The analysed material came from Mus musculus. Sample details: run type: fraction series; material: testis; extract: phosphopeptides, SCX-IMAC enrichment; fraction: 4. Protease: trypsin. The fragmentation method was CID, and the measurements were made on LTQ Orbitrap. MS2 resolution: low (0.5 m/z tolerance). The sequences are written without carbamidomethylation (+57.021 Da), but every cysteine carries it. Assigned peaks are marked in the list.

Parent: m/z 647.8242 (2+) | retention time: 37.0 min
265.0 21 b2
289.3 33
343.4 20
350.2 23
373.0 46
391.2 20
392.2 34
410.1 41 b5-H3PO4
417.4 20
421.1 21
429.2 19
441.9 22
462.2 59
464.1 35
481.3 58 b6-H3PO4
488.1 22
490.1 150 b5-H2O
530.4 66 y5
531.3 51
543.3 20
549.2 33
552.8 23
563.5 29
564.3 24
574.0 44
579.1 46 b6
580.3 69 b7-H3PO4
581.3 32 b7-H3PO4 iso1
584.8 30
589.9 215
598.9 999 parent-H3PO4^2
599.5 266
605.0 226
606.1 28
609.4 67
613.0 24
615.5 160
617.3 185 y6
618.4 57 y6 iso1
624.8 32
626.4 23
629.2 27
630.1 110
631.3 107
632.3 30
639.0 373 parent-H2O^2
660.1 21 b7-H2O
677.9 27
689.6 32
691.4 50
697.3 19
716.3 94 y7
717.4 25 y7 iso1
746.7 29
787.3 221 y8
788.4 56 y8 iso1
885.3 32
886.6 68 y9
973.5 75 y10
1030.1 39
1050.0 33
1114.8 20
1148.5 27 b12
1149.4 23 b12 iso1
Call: S(+79.97)PGSVAVSNGVIK
Estimated probability: 0.99
Alternatives: nothing close
Neutral mass: 1293.634 Da
Stretches of unproven order: S1-P2, N9-I12